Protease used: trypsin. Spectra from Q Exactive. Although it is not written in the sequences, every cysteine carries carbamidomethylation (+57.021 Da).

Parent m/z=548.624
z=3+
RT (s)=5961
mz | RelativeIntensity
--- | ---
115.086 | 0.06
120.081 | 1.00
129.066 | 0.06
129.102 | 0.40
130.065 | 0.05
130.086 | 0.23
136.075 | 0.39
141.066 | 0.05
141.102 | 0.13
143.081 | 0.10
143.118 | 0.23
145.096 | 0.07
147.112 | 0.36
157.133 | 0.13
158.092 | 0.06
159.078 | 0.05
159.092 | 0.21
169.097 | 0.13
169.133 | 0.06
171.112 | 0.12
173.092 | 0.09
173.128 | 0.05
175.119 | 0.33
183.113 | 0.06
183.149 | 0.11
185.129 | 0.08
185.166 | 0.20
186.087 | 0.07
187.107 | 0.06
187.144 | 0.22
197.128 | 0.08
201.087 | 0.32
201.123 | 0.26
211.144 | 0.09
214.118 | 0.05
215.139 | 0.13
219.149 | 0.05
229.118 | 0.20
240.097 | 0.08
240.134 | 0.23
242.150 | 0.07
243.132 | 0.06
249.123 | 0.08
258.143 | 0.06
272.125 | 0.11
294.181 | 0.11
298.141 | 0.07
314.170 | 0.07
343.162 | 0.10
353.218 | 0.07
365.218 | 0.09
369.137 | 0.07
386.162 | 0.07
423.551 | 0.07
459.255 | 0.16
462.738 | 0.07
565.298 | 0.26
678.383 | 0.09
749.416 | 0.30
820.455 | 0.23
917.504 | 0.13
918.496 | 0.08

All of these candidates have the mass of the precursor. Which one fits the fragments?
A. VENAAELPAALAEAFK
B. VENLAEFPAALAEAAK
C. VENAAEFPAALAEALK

A
b and y ion matches: 12 for A, 4 for B and 3 for C.

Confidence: near certain, 99%
What each peak is: 120.081 [imm. F], 129.102 [y1-18], 147.112 [y1], 749.416 [y7], 565.298 [y5], 201.123 [a2], 820.455 [y8], 130.086 [y1-17], 240.134 [internal PAA], 229.118 [b2], 459.255 [y9^2+], 917.504 [y9], 294.181 [y2], 272.125 [internal AAE], 343.162 [b3], 678.383 [y6], 365.218 [y3], 353.218 [internal LPAA], 314.170 [internal AEL], 183.113 [y3^2+]